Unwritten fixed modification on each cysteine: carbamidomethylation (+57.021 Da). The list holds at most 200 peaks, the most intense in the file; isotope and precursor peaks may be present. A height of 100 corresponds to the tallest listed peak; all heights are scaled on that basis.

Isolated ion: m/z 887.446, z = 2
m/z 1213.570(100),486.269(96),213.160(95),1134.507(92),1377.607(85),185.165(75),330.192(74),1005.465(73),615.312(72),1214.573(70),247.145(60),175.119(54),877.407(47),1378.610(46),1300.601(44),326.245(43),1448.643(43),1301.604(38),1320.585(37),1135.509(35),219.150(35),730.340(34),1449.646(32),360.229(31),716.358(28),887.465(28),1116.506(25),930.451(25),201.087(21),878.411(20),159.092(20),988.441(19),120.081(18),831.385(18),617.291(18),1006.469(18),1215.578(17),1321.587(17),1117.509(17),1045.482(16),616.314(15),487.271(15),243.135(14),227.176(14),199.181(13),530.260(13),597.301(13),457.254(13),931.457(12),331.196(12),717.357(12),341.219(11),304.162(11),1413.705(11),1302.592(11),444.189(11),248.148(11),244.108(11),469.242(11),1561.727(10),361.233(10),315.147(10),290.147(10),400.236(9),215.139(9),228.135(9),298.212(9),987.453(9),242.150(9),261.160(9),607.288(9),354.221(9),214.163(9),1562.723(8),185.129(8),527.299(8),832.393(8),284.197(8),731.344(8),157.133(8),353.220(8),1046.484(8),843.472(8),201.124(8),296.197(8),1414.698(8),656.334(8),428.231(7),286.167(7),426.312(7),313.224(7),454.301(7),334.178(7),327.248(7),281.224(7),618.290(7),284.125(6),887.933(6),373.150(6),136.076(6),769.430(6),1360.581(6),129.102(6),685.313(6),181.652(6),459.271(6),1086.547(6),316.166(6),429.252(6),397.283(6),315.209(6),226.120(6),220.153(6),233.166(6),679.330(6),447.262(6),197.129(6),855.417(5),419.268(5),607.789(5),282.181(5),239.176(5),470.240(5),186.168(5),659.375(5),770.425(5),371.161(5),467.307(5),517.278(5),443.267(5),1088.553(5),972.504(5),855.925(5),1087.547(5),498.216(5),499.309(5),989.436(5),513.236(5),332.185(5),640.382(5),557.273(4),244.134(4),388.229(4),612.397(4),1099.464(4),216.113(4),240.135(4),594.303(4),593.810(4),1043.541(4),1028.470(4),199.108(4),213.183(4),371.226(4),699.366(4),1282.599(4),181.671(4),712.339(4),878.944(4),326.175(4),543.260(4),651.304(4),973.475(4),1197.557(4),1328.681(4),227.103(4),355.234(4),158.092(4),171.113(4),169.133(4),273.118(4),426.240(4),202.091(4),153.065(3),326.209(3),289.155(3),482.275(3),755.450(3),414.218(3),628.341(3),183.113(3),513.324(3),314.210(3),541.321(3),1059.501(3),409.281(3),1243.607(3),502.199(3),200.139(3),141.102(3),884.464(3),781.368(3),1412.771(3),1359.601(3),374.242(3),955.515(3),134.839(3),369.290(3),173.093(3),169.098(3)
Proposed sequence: VLLAGWEQFDEPVDR 0.99
Calculated mass: 1772.8733 Da; Share of listed intensity explained: 51%; Backbone bonds with an ion: 12 of 14; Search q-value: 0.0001; Protein match: Cyclopropane mycolic acid synthase 1 (cmaA1, P9WPB7); Residues: 118-132; Organism: Mycobacterium tuberculosis
Fragment matches: y1 (175.12); y2 (290.15); y4 (486.27); y5 (615.31); y6 (730.34); y7 (877.41); y8 (1005.47); y9 (1134.51); y10 (1320.59); y11 (1377.61); y12 (1448.64); y13 (1561.73); y13(2+) (781.37); b2 (213.16); b3 (326.25); b4 (397.28); b5 (454.30); b6 (640.38); b7 (769.43); y1-NH3 (158.09); y2-NH3 (273.12); y4-NH3 (469.24); y5-H2O (597.30); y8-H2O (987.45); y8-NH3 (988.44); y9-H2O (1116.51); y11-H2O (1359.60); y11-NH3 (1360.58); a2 (185.17); LA-CO internal (157.13); PV-CO internal (169.13); LA internal (185.13); PV internal (197.13); EP-CO internal (199.11); LL-CO internal (199.18); GW-CO internal (216.11); EP internal (227.10); LL internal (227.18); LAG internal (242.15); GW internal (244.11); LLA internal (298.21); AGW internal (315.15); LLAG internal (355.23); GWE internal (373.15); LAGW internal (428.23); WEQ internal (444.19); F immonium (120.08); W immonium (159.09); a2 isotope (186.17); b2 isotope (214.16); b3 isotope (327.25); y4 isotope (487.27); y5 isotope (616.31); y6 isotope (731.34); y7 isotope (878.41); y8 isotope (1006.47); y9-H2O isotope (1117.51); y9 isotope (1135.51); y10 isotope (1321.59); y11 isotope (1378.61); y12 isotope (1449.65); y13 isotope (1562.72)

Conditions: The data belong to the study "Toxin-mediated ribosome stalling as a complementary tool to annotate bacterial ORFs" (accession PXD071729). The sample comes from Mycobacterium tuberculosis H37Rv. Proteolysis was carried out with trypsin. The measurements were made on Orbitrap Eclipse.